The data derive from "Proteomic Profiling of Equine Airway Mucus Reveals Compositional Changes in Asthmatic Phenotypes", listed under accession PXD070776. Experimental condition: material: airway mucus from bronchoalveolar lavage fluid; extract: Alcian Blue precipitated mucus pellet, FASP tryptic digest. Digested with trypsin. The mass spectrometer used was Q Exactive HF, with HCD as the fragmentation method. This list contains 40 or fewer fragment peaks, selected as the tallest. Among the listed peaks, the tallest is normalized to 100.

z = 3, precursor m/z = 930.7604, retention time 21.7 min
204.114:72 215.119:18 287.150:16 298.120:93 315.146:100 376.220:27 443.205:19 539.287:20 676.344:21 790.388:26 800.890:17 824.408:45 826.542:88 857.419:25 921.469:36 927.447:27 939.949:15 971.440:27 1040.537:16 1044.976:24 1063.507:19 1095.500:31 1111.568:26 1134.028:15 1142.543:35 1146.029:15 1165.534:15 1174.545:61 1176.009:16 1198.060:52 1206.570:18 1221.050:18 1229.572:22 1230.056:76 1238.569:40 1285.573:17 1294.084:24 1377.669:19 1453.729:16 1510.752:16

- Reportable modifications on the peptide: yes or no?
  Yes (carbamidomethylation on C9 and oxidation on M12).

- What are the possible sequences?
  WQQGTTFTC[Carbamidomethyl]GVM[Oxidation]HEALHNHYTQK (prob. 0.99)

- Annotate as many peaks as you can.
  287.150 a2+
298.120 b2-NH3+
315.146 b2+
376.220 y3+
443.205 b3+
539.287 y4+
676.344 y5+
790.388 y6+
927.447 y7+
971.440 y16++
1040.537 y8+
1044.976 y17++
1063.507 y18-CH4SO++
1095.500 y18++
1111.568 y9+
1142.543 y20-CH4SO++
1146.029 y19++
1165.534 y20-H2O++
1174.545 y20++
1206.570 y21-CH4SO++
1230.056 y21-NH3++
1238.569 y21++
1294.084 y22-NH3++
1377.669 y11+

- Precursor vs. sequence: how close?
  With a calculated m/z of 930.7552, the error comes to +5.6 ppm.

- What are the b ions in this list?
  b2 and b3.

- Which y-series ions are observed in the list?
  y3, y4, y5, y6, y7, y8, y9, y11, y16, y17, y18, y19, y20 and y21.